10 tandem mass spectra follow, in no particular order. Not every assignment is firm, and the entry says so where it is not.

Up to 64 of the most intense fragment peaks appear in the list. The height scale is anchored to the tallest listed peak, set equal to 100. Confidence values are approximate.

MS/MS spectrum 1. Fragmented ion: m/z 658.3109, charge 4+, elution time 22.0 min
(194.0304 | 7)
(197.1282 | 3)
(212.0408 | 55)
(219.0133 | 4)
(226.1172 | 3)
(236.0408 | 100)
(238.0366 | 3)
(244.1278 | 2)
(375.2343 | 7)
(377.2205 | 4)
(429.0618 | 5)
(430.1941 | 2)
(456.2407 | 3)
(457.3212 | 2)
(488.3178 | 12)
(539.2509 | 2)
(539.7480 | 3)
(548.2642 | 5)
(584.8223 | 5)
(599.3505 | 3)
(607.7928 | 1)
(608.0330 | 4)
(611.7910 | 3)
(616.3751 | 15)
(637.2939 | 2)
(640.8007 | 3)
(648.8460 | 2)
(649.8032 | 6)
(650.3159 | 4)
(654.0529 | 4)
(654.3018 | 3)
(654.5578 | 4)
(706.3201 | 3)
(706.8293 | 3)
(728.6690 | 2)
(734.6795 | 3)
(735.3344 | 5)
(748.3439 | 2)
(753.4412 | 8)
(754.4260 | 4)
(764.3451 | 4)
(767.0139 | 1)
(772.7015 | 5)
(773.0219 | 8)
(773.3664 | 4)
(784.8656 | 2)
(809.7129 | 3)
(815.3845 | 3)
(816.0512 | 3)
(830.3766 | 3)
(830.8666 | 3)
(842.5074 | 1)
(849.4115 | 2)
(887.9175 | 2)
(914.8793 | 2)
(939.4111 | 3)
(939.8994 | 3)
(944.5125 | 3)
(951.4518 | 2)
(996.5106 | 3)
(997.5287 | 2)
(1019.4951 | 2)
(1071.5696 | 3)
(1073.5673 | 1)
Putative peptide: ADKDYH(cam)FKVDNDENEHQLSLR (about even) or ADKDYHFK(cam)VDNDENEHQLSLR (less likely) or (cam)-ADKDYHFKVDNDENEHQLSLR (less likely)
Interpreted peaks for the first candidate: 375.2343 is y3, 377.2205 is y6++, 430.1941 is b4, 488.3178 is y4, 599.3505 is y5-NH3, 611.7910 is y10-H2O++, 616.3751 is y5, 654.0529 is prec-NH3++++, 654.3018 is prec-NH3++++ M+1, 654.5578 is prec-NH3++++ M+2, 735.3344 is y12++, 753.4412 is y6, 772.7015 is y18+++, 784.8656 is y13++, 815.3845 is y19+++, 939.4111 is b15++, 996.5106 is y8, 1019.4951 is y16++

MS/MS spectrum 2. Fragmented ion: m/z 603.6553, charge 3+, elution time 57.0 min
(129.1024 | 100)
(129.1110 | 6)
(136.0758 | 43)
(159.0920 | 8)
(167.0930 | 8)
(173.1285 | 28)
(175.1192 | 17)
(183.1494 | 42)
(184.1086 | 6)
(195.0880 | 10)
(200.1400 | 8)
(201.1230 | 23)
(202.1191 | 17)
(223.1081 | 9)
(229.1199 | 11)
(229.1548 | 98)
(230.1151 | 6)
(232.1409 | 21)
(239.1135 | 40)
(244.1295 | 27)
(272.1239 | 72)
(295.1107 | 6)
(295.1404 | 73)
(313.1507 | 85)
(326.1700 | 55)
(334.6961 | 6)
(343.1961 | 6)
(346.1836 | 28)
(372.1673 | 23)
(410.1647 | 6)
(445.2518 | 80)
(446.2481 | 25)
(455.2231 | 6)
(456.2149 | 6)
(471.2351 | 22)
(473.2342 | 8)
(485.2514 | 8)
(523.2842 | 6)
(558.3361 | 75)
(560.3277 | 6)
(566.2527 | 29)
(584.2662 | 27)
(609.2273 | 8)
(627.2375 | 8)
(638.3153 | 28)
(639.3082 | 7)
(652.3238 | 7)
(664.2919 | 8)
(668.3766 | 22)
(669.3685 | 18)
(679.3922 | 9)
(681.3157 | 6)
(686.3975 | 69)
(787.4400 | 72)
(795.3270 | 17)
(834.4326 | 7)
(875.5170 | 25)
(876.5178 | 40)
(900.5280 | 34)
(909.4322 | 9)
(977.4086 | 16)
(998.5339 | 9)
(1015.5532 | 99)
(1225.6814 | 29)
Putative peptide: (cam)-VDPSQPIDLTQLVNGR (about even) or VD(cam)PSQPIDLTQLVNGR (less likely)
Interpreted peaks for the first candidate: 129.1024 is a1, 175.1192 is y1, 201.1230 is int ID-CO, 202.1191 is int TQ-CO, 229.1199 is int ID, 230.1151 is int TQ, 232.1409 is y2, 244.1295 is a2, 272.1239 is b2, 295.1404 is int PSQ-H2O, 313.1507 is int PSQ, 326.1700 is int PID, 343.1961 is int LTQ, 346.1836 is y3, 445.2518 is y4, 523.2842 is int PSQPI, 558.3361 is y5, 566.2527 is b5-H2O, 584.2662 is b5, 638.3153 is int PSQPID, 664.2919 is b6-NH3, 668.3766 is y12-H2O++, 669.3685 is y6-NH3, 681.3157 is b6, 686.3975 is y6, 787.4400 is y7, 900.5280 is y8, 909.4322 is b8, 998.5339 is y9-NH3, 1015.5532 is y9, 1225.6814 is y11

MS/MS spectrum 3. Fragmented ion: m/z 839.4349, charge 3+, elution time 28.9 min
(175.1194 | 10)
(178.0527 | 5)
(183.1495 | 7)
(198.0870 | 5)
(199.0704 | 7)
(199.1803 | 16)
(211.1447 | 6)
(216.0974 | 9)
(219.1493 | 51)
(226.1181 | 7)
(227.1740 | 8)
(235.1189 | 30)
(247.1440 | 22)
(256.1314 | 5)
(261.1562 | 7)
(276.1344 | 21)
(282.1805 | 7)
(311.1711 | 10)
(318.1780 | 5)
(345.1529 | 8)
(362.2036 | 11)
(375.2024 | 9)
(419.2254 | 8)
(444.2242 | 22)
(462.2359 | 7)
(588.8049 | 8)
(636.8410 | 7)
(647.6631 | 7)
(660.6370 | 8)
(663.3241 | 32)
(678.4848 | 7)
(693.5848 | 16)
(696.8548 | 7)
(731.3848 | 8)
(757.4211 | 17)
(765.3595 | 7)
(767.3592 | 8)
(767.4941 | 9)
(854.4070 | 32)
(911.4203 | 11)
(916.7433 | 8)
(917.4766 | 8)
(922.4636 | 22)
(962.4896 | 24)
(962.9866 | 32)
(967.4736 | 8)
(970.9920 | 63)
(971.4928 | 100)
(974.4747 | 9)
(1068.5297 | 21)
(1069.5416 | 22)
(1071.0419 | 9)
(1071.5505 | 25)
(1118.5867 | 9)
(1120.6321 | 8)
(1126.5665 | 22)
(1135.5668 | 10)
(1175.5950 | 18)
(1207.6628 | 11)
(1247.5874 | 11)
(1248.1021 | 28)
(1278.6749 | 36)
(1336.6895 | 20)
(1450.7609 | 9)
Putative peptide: VFQSLPHENK(cm)PLTLSNYQTNK (more likely than not)
Interpreted peaks: 183.1495 is int LP-CO, 198.0870 is int QS-H2O, 211.1447 is int LP, 216.0974 is int QS, 219.1493 is a2, 235.1189 is int PH, 247.1440 is b2, 261.1562 is y2, 276.1344 is int FQ, 362.2036 is y3, 375.2024 is b3, 444.2242 is b4-H2O, 462.2359 is b4, 767.3592 is y6, 854.4070 is y7, 962.4896 is y16-H2O++, 962.9866 is y16-NH3++, 967.4736 is y8, 971.4928 is y16++, 1068.5297 is y9, 1069.5416 is b18-NH3++, 1071.5505 is y18++, 1126.5665 is y19-H2O++, 1135.5668 is y19++, 1278.6749 is y11

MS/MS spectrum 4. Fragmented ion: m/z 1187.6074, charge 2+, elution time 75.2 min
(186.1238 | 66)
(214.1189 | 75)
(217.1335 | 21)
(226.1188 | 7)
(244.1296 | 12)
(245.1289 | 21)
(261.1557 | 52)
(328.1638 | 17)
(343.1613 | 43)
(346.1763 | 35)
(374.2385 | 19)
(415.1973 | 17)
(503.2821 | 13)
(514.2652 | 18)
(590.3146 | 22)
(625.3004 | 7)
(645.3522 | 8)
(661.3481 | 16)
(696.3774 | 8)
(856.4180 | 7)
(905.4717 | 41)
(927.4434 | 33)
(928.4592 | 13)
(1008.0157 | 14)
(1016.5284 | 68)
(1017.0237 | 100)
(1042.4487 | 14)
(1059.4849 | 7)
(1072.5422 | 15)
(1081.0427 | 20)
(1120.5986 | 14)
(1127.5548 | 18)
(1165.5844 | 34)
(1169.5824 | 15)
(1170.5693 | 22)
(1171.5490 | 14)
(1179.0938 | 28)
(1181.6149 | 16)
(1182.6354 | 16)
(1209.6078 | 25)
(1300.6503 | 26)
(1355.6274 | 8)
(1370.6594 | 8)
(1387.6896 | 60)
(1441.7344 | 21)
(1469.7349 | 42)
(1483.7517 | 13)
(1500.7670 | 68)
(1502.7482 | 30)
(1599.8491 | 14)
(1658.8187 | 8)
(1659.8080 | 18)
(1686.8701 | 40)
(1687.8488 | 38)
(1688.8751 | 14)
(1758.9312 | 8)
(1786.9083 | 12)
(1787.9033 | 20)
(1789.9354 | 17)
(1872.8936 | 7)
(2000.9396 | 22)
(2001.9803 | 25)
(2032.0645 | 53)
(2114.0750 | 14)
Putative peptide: none found

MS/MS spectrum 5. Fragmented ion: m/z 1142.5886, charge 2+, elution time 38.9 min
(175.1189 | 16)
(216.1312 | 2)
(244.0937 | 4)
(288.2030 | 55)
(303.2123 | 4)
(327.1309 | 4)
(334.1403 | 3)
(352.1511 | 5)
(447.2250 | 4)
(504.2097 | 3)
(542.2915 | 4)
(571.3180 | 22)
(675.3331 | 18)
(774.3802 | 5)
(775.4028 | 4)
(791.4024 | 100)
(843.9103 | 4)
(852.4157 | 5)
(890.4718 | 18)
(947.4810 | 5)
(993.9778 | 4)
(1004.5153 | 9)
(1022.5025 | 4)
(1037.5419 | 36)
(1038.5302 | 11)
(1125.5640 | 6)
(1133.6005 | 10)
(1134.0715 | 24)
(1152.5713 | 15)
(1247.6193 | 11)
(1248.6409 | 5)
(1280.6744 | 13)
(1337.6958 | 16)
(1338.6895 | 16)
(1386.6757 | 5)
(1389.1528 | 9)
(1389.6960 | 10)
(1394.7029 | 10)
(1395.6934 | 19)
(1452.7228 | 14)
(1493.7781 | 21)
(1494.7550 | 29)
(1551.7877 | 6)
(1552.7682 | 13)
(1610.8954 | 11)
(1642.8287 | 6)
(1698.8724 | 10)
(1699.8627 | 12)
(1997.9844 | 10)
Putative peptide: (cam)-KINETFVDKDFVPYQDIR (less likely) or K(cam)INETFVDKDFVPYQDIR (less likely) or KINETFVDK(cam)DFVPYQDIR (less likely) or KINE(cam)TFVDKDFVPYQDIR (less likely)
Interpreted peaks for the first candidate: 175.1189 is y1, 244.0937 is int NE, 288.2030 is y2, 504.2097 is int PYQD, 542.2915 is b4, 774.3802 is y6-NH3, 791.4024 is y6, 890.4718 is y7, 1004.5153 is b8, 1037.5419 is y8, 1134.0715 is prec-NH3++, 1152.5713 is y9, 1247.6193 is b10, 1280.6744 is y10, 1394.7029 is b11, 1395.6934 is y11, 1493.7781 is b12, 1494.7550 is y12

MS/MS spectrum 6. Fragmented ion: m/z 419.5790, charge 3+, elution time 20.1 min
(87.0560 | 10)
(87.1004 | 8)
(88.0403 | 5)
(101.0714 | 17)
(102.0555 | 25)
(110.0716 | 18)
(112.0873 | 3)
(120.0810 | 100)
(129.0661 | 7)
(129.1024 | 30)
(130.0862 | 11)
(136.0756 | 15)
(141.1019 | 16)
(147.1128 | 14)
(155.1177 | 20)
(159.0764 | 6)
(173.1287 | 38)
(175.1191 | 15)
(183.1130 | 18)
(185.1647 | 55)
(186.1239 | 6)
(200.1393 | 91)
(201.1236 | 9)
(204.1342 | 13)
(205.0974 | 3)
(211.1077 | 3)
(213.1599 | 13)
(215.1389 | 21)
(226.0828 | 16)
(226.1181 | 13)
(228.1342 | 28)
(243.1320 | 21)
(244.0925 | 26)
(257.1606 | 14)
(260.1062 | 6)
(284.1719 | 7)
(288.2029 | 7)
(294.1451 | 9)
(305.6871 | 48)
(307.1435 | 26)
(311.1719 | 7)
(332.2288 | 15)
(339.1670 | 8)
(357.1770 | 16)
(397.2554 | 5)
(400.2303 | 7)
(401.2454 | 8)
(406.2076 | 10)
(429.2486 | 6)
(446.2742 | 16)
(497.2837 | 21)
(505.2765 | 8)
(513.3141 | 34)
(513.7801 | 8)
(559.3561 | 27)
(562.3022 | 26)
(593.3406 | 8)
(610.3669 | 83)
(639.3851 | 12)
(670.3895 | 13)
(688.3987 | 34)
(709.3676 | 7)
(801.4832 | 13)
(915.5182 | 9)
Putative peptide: VLENIELNK(cam)K (more likely than not)
Interpreted peaks: 87.0560 is immonium N, 102.0555 is immonium E, 129.1024 is y1-H2O, 130.0862 is y1-NH3, 147.1128 is y1, 185.1647 is a2, 213.1599 is b2, 332.2288 is y2, 339.1670 is int LEN-H2O, 357.1770 is int LEN, 401.2454 is y6++, 429.2486 is y3-NH3, 446.2742 is y3, 513.7801 is y8-H2O++, 559.3561 is y4, 670.3895 is y5-H2O, 688.3987 is y5, 801.4832 is y6, 915.5182 is y7

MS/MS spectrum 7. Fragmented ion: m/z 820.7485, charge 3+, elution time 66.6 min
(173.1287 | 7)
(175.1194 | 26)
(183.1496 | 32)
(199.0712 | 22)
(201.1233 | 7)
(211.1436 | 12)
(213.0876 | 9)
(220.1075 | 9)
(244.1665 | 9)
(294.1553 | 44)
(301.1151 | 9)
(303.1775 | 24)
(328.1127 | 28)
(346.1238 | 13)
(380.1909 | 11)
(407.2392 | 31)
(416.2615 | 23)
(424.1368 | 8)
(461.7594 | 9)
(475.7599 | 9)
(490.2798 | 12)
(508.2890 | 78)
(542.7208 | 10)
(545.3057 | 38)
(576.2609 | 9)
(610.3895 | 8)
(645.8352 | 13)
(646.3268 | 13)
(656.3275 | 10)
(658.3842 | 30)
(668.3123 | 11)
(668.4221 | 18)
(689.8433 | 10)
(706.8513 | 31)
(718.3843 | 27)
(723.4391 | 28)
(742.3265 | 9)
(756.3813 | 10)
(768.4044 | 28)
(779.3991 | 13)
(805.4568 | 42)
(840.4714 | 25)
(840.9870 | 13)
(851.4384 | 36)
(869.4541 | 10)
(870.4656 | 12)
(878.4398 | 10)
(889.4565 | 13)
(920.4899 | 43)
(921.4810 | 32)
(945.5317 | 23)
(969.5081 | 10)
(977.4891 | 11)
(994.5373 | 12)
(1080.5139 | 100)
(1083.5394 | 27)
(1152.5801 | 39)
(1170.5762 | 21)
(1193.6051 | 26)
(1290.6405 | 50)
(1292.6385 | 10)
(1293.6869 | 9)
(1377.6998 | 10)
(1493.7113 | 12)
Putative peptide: (cam)-VHLTPYTVDSPIC(cam)DFLELQR (about even) or VH(cam)LTPYTVDSPIC(cam)DFLELQR (less likely)
Interpreted peaks for the first candidate: 173.1287 is int TV-CO, 175.1194 is y1, 183.1496 is int PI-CO, 201.1233 is int TV, 211.1436 is int PI, 294.1553 is b2, 303.1775 is y2, 407.2392 is b3, 416.2615 is y3, 475.7599 is b8-H2O++, 490.2798 is b4-H2O, 508.2890 is b4, 545.3057 is y4, 645.8352 is y10++, 658.3842 is y5, 768.4044 is b6, 805.4568 is y6, 851.4384 is b7-H2O, 869.4541 is b7, 920.4899 is y7, 1080.5139 is y8, 1083.5394 is b9, 1152.5801 is y19++, 1170.5762 is b10, 1193.6051 is y9, 1290.6405 is y10, 1377.6998 is y11

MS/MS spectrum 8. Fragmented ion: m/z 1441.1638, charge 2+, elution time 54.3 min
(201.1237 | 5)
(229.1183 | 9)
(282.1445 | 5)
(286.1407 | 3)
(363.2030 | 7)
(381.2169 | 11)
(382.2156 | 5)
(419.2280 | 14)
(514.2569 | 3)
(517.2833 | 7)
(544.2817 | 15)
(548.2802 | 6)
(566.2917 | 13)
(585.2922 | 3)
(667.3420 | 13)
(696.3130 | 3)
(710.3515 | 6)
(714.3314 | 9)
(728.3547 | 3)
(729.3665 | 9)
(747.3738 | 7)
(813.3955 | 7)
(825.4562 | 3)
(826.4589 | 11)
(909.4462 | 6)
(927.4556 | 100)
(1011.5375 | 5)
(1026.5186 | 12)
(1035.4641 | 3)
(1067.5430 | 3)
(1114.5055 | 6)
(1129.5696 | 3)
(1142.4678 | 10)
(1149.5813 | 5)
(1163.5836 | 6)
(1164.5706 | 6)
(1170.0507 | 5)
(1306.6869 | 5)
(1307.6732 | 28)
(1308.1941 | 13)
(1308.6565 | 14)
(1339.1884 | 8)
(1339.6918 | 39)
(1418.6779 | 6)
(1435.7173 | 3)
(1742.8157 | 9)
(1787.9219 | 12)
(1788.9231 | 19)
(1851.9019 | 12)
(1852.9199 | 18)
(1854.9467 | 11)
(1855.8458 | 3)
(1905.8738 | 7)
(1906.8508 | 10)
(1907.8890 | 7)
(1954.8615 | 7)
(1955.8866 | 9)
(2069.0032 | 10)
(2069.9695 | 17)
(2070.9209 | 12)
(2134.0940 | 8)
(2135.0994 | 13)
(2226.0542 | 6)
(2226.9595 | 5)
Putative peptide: VEAEDVGVYYC(cam)AN(deam)LQELPYTFGGGTK (about even) or VEAEDVGVYYC(cam)ANLQ(deam)ELPYTFGGGTK (less likely)
Interpreted peaks for the first candidate: 201.1237 is a2, 229.1183 is b2, 282.1445 is b3-H2O, 419.2280 is y5, 548.2802 is y6-H2O, 566.2917 is y6, 667.3420 is y7, 909.4462 is y9-H2O, 927.4556 is y9, 1954.8615 is b17

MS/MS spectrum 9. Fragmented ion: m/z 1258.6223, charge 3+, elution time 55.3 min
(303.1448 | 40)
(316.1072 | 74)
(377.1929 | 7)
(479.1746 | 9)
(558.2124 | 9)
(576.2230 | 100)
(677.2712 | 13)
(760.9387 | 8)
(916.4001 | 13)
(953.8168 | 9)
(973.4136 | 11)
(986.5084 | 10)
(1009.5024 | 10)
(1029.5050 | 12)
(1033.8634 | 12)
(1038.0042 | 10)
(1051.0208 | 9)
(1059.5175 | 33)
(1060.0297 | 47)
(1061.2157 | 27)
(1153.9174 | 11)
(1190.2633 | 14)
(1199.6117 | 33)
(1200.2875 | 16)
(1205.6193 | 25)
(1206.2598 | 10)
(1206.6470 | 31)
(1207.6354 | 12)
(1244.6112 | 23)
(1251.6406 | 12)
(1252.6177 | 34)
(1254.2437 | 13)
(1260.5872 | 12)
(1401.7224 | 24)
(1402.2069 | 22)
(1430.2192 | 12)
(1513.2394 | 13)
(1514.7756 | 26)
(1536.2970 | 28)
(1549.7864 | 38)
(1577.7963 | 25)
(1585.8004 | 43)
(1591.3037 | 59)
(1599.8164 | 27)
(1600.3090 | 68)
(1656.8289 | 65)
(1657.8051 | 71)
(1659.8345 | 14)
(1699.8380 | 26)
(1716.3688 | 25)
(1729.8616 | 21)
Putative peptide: no confident match

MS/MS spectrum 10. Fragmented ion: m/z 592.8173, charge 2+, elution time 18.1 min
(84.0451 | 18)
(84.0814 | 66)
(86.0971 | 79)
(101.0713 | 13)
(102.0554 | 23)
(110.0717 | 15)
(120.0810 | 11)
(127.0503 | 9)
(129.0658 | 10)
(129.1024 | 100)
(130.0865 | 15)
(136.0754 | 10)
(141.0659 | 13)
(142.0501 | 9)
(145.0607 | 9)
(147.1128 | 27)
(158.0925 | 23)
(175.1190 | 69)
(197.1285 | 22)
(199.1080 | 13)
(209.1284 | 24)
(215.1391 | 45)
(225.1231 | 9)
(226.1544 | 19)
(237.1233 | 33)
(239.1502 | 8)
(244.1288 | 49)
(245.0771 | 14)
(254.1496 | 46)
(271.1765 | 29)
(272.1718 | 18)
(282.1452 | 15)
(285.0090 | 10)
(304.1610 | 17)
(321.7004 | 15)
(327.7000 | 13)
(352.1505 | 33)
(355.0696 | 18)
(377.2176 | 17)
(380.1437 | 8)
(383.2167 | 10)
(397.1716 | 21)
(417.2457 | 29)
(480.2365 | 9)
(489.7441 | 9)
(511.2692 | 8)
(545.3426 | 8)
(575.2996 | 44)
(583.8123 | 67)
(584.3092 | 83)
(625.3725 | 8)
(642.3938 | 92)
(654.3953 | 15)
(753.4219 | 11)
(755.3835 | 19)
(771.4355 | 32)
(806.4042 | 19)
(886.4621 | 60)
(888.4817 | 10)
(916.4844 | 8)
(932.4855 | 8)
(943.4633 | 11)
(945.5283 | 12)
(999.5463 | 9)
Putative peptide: (cam)-QLDEPKLER (more likely than not)
Interpreted peaks: 84.0451 is immonium E-H2O, 84.0814 is immonium K-NH3, 86.0971 is immonium L/I, 101.0713 is immonium Q, 102.0554 is immonium E, 158.0925 is a1, 175.1190 is y1, 226.1544 is int PK, 245.0771 is int DE, 271.1765 is a2, 282.1452 is b2-NH3, 304.1610 is y2, 321.7004 is y5++, 377.2176 is y6-H2O++, 397.1716 is b3-NH3, 417.2457 is y3, 545.3426 is y4, 583.8123 is prec-H2O++, 584.3092 is prec-NH3++, 625.3725 is y5-NH3, 642.3938 is y5, 753.4219 is y6-H2O, 771.4355 is y6, 886.4621 is y7, 999.5463 is y8

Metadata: Origin (species): Homo sapiens. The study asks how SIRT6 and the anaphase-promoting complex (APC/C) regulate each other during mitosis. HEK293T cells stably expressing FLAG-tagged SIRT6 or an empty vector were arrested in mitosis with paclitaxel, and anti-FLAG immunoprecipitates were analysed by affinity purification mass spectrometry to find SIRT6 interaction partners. Conditions of this sample: strain: HEK293T; material: cells; treatment: paclitaxel (mitotic arrest); time: mitosis; medium: DMEM with 10% fetal bovine serum; extract: anti-FLAG immunoprecipitation, in-gel digest. Proteolysis was carried out with trypsin. Setup: Q Exactive HF, HCD.